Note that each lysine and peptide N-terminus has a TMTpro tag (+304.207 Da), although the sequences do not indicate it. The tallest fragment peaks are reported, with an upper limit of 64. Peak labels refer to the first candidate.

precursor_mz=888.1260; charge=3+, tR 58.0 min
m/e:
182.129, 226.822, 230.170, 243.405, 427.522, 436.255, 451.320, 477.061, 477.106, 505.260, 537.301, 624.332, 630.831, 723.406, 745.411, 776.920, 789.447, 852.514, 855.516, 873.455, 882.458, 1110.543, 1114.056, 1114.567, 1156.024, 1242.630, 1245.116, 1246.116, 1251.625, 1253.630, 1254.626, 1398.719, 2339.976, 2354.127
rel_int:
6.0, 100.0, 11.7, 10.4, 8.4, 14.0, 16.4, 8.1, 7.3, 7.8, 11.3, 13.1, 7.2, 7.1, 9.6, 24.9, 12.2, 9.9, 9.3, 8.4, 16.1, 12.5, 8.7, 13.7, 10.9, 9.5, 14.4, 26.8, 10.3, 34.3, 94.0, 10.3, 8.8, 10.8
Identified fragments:
451.32 → y1
776.92 → y11++
1114.06 → y18++
436.26 → b1
537.30 → b2
624.33 → b3
723.41 → b4
1110.54 → b8
882.46 → precursor-NH3+++
1114.57 → y18++ 13C
ID: MTSVGSQDTTGPMTRDELK 90%
Mods: only the fixed ones
Elemental formula: C98[13C]14H190N26[15N]4O39S2
Calculated monoisotopic mass: 2661.3599 Da
Bonds covered: 6 of 18
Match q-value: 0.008
Precursor neutral mass: 2661.356 Da
Residues the ladder does not order: G5-D8, T9-L18

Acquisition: The proteins had been digested by trypsin. Analysis was carried out on Orbitrap Fusion Lumos.